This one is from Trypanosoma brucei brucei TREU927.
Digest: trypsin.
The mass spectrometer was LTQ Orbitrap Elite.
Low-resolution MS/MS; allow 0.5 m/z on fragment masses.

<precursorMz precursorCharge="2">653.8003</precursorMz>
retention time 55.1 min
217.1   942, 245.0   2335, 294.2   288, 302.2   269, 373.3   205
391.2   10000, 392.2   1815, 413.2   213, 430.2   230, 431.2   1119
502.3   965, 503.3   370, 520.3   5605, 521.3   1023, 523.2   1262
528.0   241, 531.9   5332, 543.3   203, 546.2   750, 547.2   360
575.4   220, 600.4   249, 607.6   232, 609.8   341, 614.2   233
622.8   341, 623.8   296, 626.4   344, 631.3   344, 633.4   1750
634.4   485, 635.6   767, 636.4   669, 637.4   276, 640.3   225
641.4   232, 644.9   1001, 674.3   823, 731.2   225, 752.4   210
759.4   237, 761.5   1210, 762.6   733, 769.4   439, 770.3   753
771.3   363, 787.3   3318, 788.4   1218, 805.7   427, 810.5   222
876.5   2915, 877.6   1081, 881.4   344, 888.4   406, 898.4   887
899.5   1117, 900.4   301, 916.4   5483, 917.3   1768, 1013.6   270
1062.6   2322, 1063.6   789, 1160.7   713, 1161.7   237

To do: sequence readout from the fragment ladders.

Charge 2+ and m/z 653.8003 put the neutral mass of the precursor at 1305.586 Da.

Series: y; read from: C-terminus; start: water plus a proton (19.018):
y2 294.2: +275.2 = tentatively C(+57.02) + D, or F + K/Q, or K/Q + M(+15.99), order unknown
y3 391.2: +97.0 = P
y4 520.3: +129.1 = E
y5 633.4: +113.1 = L/I
y6 761.5: +128.1 = K/Q
y7 876.5: +115.0 = D
y8 1062.6: +186.1 = W
From the final y ion to the whole peptide (MH+): 244.0 = tentatively D + E, or F + P, or L/I + M, or M(+15.99) + P, order unknown

The b-ion series, read from the N-terminus, with a start of 1.007 (one proton):
b2 245.0: +244.0 = tentatively D + E, or F + P, or L/I + M, or M(+15.99) + P, order unknown
b3 431.2: +186.2 = W
b4 546.2: +115.0 = D
b5 674.3: +128.1 = K/Q
b6 787.3: +113.0 = L/I
b7 916.4: +129.1 = E
From the final b ion to the whole peptide (MH+ minus water): 372.2 = maybe W + W

Putting the steps together: {244.0}WD(K/Q)LEP{275.2}. This is not a full sequence. L = Leu or Ile.

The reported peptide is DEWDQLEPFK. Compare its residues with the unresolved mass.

DE weighs 244.070, for the gap of 244.0.
FK weighs 275.163, for the gap of 275.2.
Calculated mass 1305.588 Da; observed 1305.586 Da.

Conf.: secure
What each peak is:
ion	m/z
a2	217.1
b2	245.0
y2	294.2
y3-H2O	373.3
y3	391.2
y3 isotope	392.2
b3-H2O	413.2
b3	431.2
y4-H2O	502.3
y4	520.3
y4 isotope	521.3
y8 2+	531.9
b4	546.2
b4 isotope	547.2
y5	633.4
y5 isotope	634.4
p-H2O 2+	644.9
b5	674.3
a6	759.4
y6	761.5
y6 isotope	762.6
b6-H2O	769.4
b6-NH3	770.3
b6-NH3 isotope	771.3
b6	787.3
b6 isotope	788.4
y7	876.5
y7 isotope	877.6
a7	888.4
b7-H2O	898.4
b7	916.4
b7 isotope	917.3
y8	1062.6
y8 isotope	1063.6